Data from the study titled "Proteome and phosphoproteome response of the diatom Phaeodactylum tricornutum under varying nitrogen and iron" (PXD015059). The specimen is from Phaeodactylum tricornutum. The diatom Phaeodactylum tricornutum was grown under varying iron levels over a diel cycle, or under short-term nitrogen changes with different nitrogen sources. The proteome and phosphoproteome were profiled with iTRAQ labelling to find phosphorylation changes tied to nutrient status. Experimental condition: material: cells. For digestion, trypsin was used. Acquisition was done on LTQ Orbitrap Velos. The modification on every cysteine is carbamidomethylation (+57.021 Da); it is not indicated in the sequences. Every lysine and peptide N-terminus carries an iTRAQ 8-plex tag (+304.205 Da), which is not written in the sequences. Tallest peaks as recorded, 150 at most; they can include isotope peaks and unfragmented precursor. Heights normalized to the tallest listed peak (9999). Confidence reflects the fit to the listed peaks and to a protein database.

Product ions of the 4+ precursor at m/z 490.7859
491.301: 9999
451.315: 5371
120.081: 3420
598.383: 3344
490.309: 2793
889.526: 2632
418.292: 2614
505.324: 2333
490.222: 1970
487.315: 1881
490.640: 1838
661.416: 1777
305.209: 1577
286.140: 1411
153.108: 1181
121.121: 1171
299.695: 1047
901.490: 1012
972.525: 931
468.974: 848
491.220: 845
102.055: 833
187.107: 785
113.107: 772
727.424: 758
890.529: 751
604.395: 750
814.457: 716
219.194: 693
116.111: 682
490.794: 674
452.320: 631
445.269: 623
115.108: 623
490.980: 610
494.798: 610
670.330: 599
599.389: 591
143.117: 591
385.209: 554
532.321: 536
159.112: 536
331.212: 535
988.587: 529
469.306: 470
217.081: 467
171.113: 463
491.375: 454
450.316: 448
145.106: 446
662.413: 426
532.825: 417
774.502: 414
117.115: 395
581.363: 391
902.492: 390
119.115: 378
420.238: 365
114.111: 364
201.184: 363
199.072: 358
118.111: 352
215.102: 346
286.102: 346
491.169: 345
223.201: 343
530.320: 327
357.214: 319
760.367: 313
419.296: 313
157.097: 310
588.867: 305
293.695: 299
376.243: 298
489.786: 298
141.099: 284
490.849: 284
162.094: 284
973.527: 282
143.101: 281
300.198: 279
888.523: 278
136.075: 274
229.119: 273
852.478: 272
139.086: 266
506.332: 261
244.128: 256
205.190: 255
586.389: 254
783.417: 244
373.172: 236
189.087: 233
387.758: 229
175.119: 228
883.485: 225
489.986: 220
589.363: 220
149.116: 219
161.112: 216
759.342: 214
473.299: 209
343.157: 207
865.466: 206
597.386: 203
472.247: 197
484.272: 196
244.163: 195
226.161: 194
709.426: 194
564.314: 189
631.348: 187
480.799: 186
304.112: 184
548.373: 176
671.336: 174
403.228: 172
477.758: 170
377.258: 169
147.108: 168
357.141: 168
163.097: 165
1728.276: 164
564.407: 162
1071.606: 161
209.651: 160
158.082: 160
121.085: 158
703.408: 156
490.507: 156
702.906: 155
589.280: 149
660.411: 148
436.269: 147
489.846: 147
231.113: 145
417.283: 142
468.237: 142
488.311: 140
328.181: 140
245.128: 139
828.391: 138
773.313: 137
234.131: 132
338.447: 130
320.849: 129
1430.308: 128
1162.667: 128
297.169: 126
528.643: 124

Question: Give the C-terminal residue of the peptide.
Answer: Lysine (K).

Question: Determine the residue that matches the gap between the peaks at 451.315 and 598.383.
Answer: Subtraction gives 147.068, which matches the residue mass of phenylalanine (F) (147.068).

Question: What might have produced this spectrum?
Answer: ISVGLDVASSEFK, 0.99

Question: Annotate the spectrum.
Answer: 451.32 y(1); 598.38 y(2); 889.53 b(6); 418.29 b(1); 505.32 b(2); 487.32 b(2)-H2O; 661.42 b(4); 305.21 cleaved tag; 286.14 internal GLD; 121.12 tag reporter; 299.70 y(2)++; 901.49 y(5); 972.53 y(6); 102.06 imm. E; 187.11 internal SV; 113.11 tag reporter; 727.42 y(3); 890.53 b(6) isotope; 604.40 b(3); 814.46 y(4); 116.11 tag reporter; 452.32 y(1) isotope; 115.11 tag reporter; 599.39 y(2) isotope; 143.12 internal GL-CO; 385.21 internal VGLD; 159.11 internal SV-CO; 988.59 b(7); 217.08 internal SE; 171.11 internal GL; 774.50 b(5); 117.12 tag reporter; 581.36 y(2)-NH3; 902.49 y(5) isotope; 119.12 tag reporter; 114.11 tag reporter; 199.07 internal SE-H2O; 118.11 tag reporter; 215.10 internal DV; 286.10 internal SSE-H2O; 357.21 internal SVGL; 419.30 b(1) isotope; 157.10 internal VG; 973.53 y(6) isotope; 300.20 y(2)++ isotope; 229.12 internal LD; 506.33 b(2) isotope; 244.13 internal SVG; 586.39 b(3)-H2O; 373.17 internal DVAS; 189.09 internal SE-CO; 883.49 y(5)-H2O; 226.16 y(1)++; 304.11 internal SSE; 477.76 y(6)-H2O++; 1071.61 y(7)

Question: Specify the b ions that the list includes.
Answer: b1, b2, b3, b4, b5, b6 and b7.